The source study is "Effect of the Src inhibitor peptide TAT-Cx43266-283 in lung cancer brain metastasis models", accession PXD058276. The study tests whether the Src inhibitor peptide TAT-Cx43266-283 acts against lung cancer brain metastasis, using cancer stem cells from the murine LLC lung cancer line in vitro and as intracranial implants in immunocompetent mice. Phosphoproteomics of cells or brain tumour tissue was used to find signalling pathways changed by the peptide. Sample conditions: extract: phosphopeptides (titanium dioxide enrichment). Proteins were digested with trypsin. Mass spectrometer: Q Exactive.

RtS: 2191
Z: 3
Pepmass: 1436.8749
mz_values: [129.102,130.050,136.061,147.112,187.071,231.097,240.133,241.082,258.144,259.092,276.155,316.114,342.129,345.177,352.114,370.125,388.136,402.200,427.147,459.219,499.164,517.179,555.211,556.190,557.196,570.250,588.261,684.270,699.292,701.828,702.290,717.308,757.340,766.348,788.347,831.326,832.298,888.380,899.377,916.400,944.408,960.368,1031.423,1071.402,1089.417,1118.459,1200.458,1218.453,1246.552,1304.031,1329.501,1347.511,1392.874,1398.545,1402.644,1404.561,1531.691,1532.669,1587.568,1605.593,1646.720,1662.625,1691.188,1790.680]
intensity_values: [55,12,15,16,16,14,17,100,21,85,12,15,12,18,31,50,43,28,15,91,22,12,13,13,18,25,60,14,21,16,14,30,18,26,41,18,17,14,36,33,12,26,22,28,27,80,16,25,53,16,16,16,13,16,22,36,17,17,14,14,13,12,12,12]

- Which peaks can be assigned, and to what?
  129.102 y1-H2O, 147.112 y1, 187.071 int EG, 231.097 a2, 241.082 b2-H2O, 258.144 y2-H2O, 259.092 b2, 276.155 y2, 316.114 int EEG, 345.177 y3-H3PO4, 370.125 b3-H2O, 388.136 b3, 402.200 y4-H3PO4, 459.219 y5-H3PO4, 499.164 b4-H2O, 517.179 b4, 556.190 y10-H2O^2, 557.196 y5, 588.261 y6-H3PO4, 701.828 y14-H3PO4^2, 717.308 y7-H3PO4, 766.348 y15-H3PO4^2, 788.347 y8-H3PO4, 832.298 b7, 888.380 y17-H3PO4^2, 916.400 y9-H3PO4, 960.368 b8, 1031.423 y10-H3PO4, 1071.402 b9-H2O, 1089.417 b9, 1118.459 y11-H3PO4, 1200.458 b10-H2O, 1218.453 b10, 1246.552 y12-H3PO4, 1329.501 b11-H2O, 1347.511 b11, 1402.644 y14-H3PO4, 1531.691 y15-H3PO4, 1587.568 b13-H2O, 1605.593 b13, 1646.720 y16-H3PO4, 1662.625 b14, 1790.680 b15

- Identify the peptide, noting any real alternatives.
  EEEEEGEKEEEEEGQEEEEEEDEGVKSDQAEEGGS[Phospho]EK
Est. probability: 0.99
Not ruled out: none

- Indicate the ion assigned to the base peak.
  The identity of the m/z 241.082 peak is b2-H2O: the first 2 residues (EE), charge 1+ after loss of water.

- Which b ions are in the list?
  b2, b3, b4, b7, b8, b9, b10, b11, b13, b14 and b15.